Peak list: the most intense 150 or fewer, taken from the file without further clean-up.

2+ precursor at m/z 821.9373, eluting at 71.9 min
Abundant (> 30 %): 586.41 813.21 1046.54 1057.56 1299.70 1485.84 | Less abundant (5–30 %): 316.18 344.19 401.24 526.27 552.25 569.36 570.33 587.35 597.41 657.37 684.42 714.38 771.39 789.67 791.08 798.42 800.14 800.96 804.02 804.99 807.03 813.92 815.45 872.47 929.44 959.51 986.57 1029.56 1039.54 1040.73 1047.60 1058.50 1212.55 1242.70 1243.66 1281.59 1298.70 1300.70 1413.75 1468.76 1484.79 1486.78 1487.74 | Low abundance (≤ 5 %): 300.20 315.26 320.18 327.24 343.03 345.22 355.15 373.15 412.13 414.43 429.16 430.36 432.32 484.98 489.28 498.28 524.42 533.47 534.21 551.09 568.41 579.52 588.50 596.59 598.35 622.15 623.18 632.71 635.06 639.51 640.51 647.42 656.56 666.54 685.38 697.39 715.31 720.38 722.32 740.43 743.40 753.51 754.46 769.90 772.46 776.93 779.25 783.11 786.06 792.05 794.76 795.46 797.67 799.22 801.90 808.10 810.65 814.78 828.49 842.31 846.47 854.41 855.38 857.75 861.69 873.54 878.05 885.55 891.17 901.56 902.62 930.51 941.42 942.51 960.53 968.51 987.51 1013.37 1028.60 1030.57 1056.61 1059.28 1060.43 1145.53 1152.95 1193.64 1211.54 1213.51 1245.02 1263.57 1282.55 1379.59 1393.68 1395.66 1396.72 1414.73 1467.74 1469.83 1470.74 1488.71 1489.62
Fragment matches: y3 +LGR (345.22) | y4 +S (432.32) | y5 +G (489.28) | y6 +P (586.41) | y7 +A (657.37) | y8 +G (714.38) | y9 +T (815.45) | y10 +G (872.47) | y11 +S (959.51) | y12 +S (1046.54) | y13 +V (1145.53) | y14 +P (1242.70) | y15 +G (1299.70) | b1 +[TMT6plex]-N (344.19) | b2 +G (401.24) | b3 +P (498.28) | b4 +V (597.41) | b5 +S (684.42) | b6 +S (771.39) | b7 +G (828.49) | b8 +T (929.44) | b9 +G (986.57) | b10 +A (1057.56) | b13 +PGS (1298.70) | b15 +LG (1468.76) | y3-H2O (327.24) | y6-H2O (568.41) | y9-NH3 (798.42) | y11-H2O (941.42) | y12-H2O (1028.60) | b6-H2O (753.51) | b9-H2O (968.51) | b10-H2O (1039.54) | a1 (316.18) | a6 (743.40) | a8 (901.56) | a4 or y6-NH3 (569.36) | a10 or y12-NH3 (1029.56) | p-H2O(2+) (813.21) | p-NH3(2+) (813.92) | y6 iso1 (587.35) | b4 iso1 (598.35) | b5 iso1 (685.38) | y8 iso1 (715.31) | b6 iso1 (772.46) | y9-NH3 iso1 (799.22) | y10 iso1 (873.54) | b8 iso1 (930.51) | y11 iso1 (960.53) | b9 iso1 (987.51) | b10-H2O iso1 (1040.73) | y12 iso1 (1047.60) | b10 iso1 (1058.50) | y14 iso1 (1243.66) | y15 iso1 (1300.70) | b15 iso1 (1469.83)
Best match: [TMT6plex]-NGPVSSGTGAPGSLGR, 0.99
Modified residues: a TMT 6/10/11-plex tag on the N-terminus | Formula: C65[13C]4H116N21[15N]O24 | Precursor mass error: -2.2 ppm | Share of listed intensity explained: 66% | Bonds covered: 14 of 15 | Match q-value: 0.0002 | Protein: G protein-regulated inducer of neurite outgrowth 1 (GPRIN1, Q7Z2K8) | Observed mass: 1641.860 Da | Order not fixed by the main ion series: L14-G15

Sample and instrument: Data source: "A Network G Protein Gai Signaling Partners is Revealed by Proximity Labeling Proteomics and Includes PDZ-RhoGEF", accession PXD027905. Origin (species): Homo sapiens. Proteolytic enzyme: trypsin. Measured on Orbitrap Fusion (CID). Low-resolution MS/MS; allow 0.5 m/z on fragment masses.